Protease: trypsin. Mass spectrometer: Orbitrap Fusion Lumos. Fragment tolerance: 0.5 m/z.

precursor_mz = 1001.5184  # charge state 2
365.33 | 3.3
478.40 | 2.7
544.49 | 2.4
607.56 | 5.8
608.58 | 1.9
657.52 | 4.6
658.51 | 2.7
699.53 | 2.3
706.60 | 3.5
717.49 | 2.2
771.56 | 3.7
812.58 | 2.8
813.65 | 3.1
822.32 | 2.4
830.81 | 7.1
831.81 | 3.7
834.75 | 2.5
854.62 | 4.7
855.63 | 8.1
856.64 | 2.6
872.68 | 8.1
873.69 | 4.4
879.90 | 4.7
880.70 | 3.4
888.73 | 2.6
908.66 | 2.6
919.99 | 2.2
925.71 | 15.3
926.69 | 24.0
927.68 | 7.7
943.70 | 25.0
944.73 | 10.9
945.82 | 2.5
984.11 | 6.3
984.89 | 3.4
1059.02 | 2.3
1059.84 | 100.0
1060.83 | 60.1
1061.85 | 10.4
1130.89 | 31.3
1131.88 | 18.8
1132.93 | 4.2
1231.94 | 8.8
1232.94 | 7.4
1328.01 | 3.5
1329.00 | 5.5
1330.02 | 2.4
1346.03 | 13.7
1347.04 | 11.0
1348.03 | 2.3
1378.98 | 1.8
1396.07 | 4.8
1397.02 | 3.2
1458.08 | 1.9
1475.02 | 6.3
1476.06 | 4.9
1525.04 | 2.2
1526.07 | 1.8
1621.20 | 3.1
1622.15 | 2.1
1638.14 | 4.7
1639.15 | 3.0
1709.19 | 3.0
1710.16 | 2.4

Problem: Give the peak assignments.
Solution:
365.33 y3
607.56 y5
706.60 y6
834.75 y7
1059.84 y9
1130.89 y10
1231.94 y11
1346.03 y12
1475.02 y13
888.73 y15²⁺
657.52 b5
771.56 b6
872.68 b7
943.70 b8
1396.07 b12
1525.04 b13
1638.14 b14
1709.19 b15
1328.01 y12-H2O
1329.00 y12-NH3
854.62 b7-H2O
855.63 b7-NH3
925.71 b8-H2O
926.69 b8-NH3
1378.98 b12-NH3
608.58 y5 M+1
856.64 b7-NH3 M+1
873.69 b7 M+1
927.68 b8-NH3 M+1
1060.83 y9 M+1
1131.88 y10 M+1
1232.94 y11 M+1
1330.02 y12-NH3 M+1
1347.04 y12 M+1
1397.02 b12 M+1
1476.06 y13 M+1
1526.07 b13 M+1
1639.15 b14 M+1
1710.16 b15 M+1

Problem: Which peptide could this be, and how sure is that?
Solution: IIDWENTAPQQVEIAFK
Estimated confidence: 0.99
Runners-up: none close